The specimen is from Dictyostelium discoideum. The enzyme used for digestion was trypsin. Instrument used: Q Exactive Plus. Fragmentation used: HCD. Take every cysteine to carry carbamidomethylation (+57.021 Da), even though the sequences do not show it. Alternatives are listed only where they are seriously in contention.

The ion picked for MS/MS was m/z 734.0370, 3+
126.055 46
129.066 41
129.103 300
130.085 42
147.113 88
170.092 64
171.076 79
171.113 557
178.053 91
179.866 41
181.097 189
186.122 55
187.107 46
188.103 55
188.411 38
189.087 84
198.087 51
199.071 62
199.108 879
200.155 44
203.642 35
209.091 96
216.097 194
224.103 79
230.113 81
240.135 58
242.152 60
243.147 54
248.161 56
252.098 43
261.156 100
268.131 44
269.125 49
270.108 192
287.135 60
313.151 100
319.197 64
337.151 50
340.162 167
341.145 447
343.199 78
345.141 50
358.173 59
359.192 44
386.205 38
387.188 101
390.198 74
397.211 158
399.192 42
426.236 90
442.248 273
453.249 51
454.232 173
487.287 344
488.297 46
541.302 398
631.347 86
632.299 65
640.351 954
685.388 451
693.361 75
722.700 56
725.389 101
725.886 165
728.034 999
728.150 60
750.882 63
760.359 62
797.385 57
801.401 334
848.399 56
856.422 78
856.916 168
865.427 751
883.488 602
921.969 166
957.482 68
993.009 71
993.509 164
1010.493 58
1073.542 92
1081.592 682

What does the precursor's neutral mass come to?
(m/z − 1.00728) × 3 = 2199.089 Da.

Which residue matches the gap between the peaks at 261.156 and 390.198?
The gap is 129.042, which matches glutamate (E), residue mass 129.043.

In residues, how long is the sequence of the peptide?
Number of residues: 20.

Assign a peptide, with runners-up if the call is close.
* QSAAIQTDVNVANKQNQENK [very strong]

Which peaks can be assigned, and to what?
728.03 p-H2O+++; 865.43 y15++; 341.15 b4-NH3; 801.40 y14++; 129.10 y1-H2O; 216.10 b2; 270.11 b3-NH3; 454.23 b5-NH3; 856.92 y15-NH3++; 340.16 b4-H2O; 921.97 y16++; 993.51 y18++ 13C; 261.16 y2; 1073.54 y9; 147.11 y1; 230.11 int(SAA); 343.20 int(IQT); 856.42 y15-H2O++; 693.36 y12++; 390.20 y3; 993.01 y18++; 957.48 y17++; 632.30 y5; 760.36 y6; 199.07 b2-NH3; 287.14 b3; 358.17 b4; 1010.49 b10-H2O; 797.39 b8-H2O; 188.10 a2; 243.15 y2-H2O; 198.09 b2-H2O; 453.25 b5-H2O; 345.14 int(QTD); 269.13 b3-H2O; 130.09 y1-NH3

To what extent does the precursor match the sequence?
Computed m/z 734.0366, giving +0.5 ppm error.

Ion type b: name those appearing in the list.
b2, b3 and b4.

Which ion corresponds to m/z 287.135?
The ion observed at m/z 287.135 is b3. It represents the first 3 residues (QSA), charge 1+.

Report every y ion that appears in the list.
y1, y2, y3, y5, y6, y9, y12, y14, y15, y16, y17 and y18.